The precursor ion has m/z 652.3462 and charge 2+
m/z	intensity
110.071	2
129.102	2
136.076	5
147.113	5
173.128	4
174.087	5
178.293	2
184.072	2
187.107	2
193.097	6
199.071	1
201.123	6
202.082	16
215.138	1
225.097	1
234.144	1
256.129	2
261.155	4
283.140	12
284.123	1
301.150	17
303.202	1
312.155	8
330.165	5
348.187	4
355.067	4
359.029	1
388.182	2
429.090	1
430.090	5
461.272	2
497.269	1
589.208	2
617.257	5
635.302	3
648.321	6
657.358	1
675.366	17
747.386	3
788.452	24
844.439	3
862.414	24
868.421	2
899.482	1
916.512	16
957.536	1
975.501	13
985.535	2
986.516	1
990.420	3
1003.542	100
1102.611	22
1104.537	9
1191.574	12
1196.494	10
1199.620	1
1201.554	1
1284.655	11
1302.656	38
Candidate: NSVSQIS[Formyl]VLSGGK
Match confidence: fairly high
Mods: formylation on S7 | Elemental formula: C54H94N16O21 | Error: -0.1 ppm | Matched intensity: 58% | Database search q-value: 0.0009 | Organism: Mus musculus | Residues the ladder does not order: N1-S2, S7-V8
Identified fragments:
1003.542: y10
788.452: y8
1102.611: y11
301.150: b3
675.366: y7
916.512: y9
202.082: b2
283.140: b3-H2O
201.123: internal LS
174.087: a2
147.113: y1
348.187: y4
173.128: internal LS-CO
261.155: y3
129.102: y1-H2O
187.107: y2-NH3
184.072: b2-H2O
388.182: b4
461.272: y5
985.535: y10-H2O
657.358: y7-H2O
899.482: y9-NH3
986.516: y10-NH3
284.123: b3-NH3

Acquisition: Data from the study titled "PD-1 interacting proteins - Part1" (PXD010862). The material is from Mus musculus. The study identifies proteins interacting with the coinhibitory receptor PD-1 in primary mouse CD4+ effector T cells by affinity purification of endogenously Twin-Strep-tagged PD-1 followed by mass spectrometry. Cells from PD-1-OST knock-in mice and from wild-type control mice were left unstimulated or treated with pervanadate for 2, 5 or 15 min, in three independent biological replicates. The sample: material: CD4+ effector T cells; extract: Strep-Tactin affinity purification of PD-1 complexes. Digestion of the proteins employed trypsin. Spectrometer: Orbitrap Fusion Lumos. Fragment m/z values are singly charged equivalents where a charge could be assigned, and as recorded otherwise.